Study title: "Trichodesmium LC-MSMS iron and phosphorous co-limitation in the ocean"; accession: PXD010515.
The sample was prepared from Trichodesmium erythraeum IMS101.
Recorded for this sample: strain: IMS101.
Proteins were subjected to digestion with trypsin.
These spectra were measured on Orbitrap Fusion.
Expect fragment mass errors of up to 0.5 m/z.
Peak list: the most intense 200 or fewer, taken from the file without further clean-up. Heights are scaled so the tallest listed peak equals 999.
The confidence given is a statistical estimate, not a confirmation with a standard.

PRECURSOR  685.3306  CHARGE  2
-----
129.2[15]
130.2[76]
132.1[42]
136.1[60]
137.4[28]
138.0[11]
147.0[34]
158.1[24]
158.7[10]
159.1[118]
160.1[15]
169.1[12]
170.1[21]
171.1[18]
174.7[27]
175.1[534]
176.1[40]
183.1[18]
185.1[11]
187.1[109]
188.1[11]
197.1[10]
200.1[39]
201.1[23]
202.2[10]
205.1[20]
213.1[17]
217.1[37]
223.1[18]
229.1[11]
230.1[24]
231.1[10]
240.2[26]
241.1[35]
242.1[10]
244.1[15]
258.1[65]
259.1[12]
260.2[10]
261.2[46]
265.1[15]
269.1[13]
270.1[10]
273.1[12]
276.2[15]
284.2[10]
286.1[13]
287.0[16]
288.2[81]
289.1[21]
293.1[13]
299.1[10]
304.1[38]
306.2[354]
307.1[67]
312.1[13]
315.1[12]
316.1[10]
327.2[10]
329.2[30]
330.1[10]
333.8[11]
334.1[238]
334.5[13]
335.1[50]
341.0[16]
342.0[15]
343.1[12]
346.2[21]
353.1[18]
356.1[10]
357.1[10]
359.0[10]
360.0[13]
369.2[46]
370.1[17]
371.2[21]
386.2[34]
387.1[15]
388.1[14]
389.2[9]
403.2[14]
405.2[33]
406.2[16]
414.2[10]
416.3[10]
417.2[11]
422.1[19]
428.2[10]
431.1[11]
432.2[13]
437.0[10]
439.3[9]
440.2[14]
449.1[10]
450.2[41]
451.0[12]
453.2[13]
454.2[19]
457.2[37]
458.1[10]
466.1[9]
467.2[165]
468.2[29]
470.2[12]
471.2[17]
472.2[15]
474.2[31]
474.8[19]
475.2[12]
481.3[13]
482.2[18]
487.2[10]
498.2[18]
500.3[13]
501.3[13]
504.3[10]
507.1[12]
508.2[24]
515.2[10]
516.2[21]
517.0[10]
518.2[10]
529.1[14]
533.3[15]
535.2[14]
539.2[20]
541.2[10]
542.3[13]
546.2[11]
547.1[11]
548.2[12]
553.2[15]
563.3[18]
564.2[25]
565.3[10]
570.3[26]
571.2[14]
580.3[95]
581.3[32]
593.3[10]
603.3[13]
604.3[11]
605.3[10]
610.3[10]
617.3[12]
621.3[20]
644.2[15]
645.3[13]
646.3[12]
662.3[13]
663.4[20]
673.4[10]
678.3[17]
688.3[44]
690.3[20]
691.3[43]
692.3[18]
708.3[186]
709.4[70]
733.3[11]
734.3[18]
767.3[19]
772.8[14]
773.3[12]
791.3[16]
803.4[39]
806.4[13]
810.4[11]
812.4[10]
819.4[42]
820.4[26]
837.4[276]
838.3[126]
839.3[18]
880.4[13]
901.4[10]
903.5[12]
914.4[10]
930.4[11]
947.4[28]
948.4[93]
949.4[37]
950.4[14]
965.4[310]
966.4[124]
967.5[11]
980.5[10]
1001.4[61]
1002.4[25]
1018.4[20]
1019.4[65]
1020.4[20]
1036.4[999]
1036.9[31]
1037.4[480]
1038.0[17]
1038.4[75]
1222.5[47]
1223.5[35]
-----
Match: FWAQEQIYER
Chance of being right: 99%
Close rivals: -
Formula: C64H88N16O18
Calculated mass: 1368.6463 Da
Precursor error: +0.3 ppm
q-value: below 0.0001
Protein: Isoleucine--tRNA ligase (ileS, Q10YK7)
Taxon: Trichodesmium erythraeum
Measured neutral mass: 1368.647 Da
Stretches of unproven order: none
Assigned peaks:
| m/z | ion |
|---|---|
| 136.1 | immonium Y |
| 158.1 | y1-NH3 |
| 159.1 | immonium W |
| 175.1 | y1 |
| 304.1 | y2 |
| 306.2 | a2 |
| 334.1 | b2 |
| 405.2 | b3 |
| 450.2 | y3-NH3 |
| 451.0 | y3-NH3 M+1 |
| 467.2 | y3 |
| 468.2 | y3 M+1 |
| 516.2 | b4-NH3 |
| 580.3 | y4 |
| 581.3 | y4 M+1 |
| 690.3 | y5-H2O |
| 691.3 | y5-NH3 |
| 692.3 | y5-NH3 M+1 |
| 708.3 | y5 |
| 709.4 | y5 M+1 |
| 819.4 | y6-H2O |
| 837.4 | y6 |
| 838.3 | y6 M+1 |
| 947.4 | y7-H2O |
| 948.4 | y7-NH3 |
| 949.4 | y7-NH3 M+1 |
| 965.4 | y7 |
| 966.4 | y7 M+1 |
| 1018.4 | y8-H2O |
| 1019.4 | y8-NH3 |
| 1020.4 | y8-NH3 M+1 |
| 1036.4 | y8 |
| 1222.5 | y9 |
| 1223.5 | y9 M+1 |